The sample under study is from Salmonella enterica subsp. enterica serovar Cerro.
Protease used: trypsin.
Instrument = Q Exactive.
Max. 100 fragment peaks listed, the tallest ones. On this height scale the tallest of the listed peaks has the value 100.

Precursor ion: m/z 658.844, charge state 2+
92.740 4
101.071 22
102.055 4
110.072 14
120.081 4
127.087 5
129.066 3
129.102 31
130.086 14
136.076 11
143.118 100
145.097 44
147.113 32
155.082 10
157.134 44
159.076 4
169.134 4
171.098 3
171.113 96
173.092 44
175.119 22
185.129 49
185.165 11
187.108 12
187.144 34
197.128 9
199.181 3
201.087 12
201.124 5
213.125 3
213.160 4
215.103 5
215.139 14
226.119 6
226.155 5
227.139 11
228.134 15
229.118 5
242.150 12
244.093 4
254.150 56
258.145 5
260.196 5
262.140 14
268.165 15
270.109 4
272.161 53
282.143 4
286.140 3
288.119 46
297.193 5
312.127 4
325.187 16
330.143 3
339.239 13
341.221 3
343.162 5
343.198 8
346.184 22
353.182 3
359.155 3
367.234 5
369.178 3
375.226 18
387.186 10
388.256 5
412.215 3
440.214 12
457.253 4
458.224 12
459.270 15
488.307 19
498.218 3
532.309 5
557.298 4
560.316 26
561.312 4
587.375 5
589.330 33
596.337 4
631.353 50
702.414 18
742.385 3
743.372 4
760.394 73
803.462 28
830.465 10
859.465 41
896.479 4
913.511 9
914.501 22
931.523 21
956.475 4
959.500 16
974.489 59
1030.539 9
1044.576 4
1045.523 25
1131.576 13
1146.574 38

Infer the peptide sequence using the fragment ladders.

Taking the precursor at m/z 658.844 with its charge of 2+, we get a neutral mass of 1315.673 Da.

Series: y; read from: C-terminus; start: water plus a proton (19.018):
y1 175.119: +156.101 = R
y3 346.184: +171.065 = a gap, perhaps G + N
y4 459.270: +113.086 = L/I
y5 560.316: +101.046 = T
y6 631.353: +71.037 = A
y7 760.394: +129.041 = E
y8 859.465: +99.071 = V
y9 974.489: +115.024 = D
y10 1045.523: +71.034 = A
y11 1146.574: +101.051 = T
Intact peptide (MH+) less the final y ion: 170.11 = a gap, perhaps A + V, or G + L/I

b series, N-terminal residue first, counted from a proton (1.007):
b2 171.113: +170.106 = a gap, perhaps A + V, or G + L/I
b3 272.161: +101.048 = T
b4 343.198: +71.037 = A
b5 458.224: +115.026 = D
b6 557.298: +99.074 = V

Together the steps give [170.106 Da]TADVEATL[171.065 Da]R, with each open stretch written as its mass. I and L are not distinguished.

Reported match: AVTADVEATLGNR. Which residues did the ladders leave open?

- AV: calculated 170.106, observed 170.106
- GN: calculated 171.064, observed 171.065
Its calculated mass is 1315.673 Da, and the precursor gives 1315.673.

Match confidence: 0.99
What each peak is:
* 143.12 = a2
* 171.11 = b2
* 760.39 = y7
* 974.49 = y9
* 254.15 = b3-H2O
* 272.16 = b3
* 631.35 = y6
* 288.12 = internal TAD
* 173.09 = internal TA
* 145.10 = internal TA-CO
* 859.47 = y8
* 1146.57 = y11
* 187.14 = internal TL-CO
* 560.32 = y5
* 1045.52 = y10
* 346.18 = y3
* 175.12 = y1
* 325.19 = b4-H2O
* 459.27 = y4
* 215.14 = internal TL
* 458.22 = b5
* 440.21 = b5-H2O
* 187.11 = internal DV-CO
* 201.09 = internal EA
* 155.08 = internal TA-H2O
* 387.19 = internal VTAD
* 197.13 = internal TL-H2O
* 343.20 = b4
* 201.12 = internal VT
* 229.12 = internal VE
* 215.10 = internal DV
* 743.37 = y7-NH3
* 956.48 = y9-H2O
* 270.11 = internal TAD-H2O
* 557.30 = b6
* 102.06 = imm. E
* 742.39 = y7-H2O
* 286.14 = internal ADV